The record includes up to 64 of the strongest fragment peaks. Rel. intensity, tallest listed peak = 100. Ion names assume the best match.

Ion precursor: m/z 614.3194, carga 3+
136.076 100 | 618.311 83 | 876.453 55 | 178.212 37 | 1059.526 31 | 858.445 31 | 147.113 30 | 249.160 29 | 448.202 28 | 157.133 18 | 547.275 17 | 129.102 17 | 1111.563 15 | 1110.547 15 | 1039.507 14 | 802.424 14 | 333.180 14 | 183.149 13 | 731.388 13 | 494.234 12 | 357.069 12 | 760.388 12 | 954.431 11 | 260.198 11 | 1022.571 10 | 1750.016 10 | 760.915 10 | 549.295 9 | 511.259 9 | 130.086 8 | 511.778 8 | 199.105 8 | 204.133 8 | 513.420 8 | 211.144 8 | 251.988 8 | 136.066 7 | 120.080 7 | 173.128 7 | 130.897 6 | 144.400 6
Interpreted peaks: 136.08 [Imm-Y], 618.31 [y6], 876.45 [b8], 858.45 [b8-18], 147.11 [y1], 448.20 [y4], 547.28 [y5], 129.10 [y1-18], 1110.55 [b10], 1039.51 [b9], 802.42 [y8], 333.18 [y3], 731.39 [y7], 494.23 [b4], 511.26 [b9-18^2], 130.09 [y1-17]
Best hit: NIEHPVSVYAIAVDADK
Confidence: 99%
Calculated mass: 1839.9367 Da | Error: -0.2 ppm | Intensity explained: 60% | Cleavages seen: 9 of 16 | Organism: Trichoplusia ni | Observed mass: 1839.936 Da

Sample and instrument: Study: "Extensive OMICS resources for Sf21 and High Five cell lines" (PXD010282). The study covers Spodoptera frugiperda and Trichoplusia ni. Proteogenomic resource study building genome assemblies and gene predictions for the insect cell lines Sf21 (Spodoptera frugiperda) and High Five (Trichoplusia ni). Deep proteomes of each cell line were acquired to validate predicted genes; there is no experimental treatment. Recorded for this sample: strain: High Five; material: cells; extract: tryptic peptides, high pH reversed-phase prefractionated; method: MaxQuant Andromeda peak list, HCD FTMS. Protease: trypsin. Processing: isotope clusters collapsed and converted to charge 1; other peaks left as measured.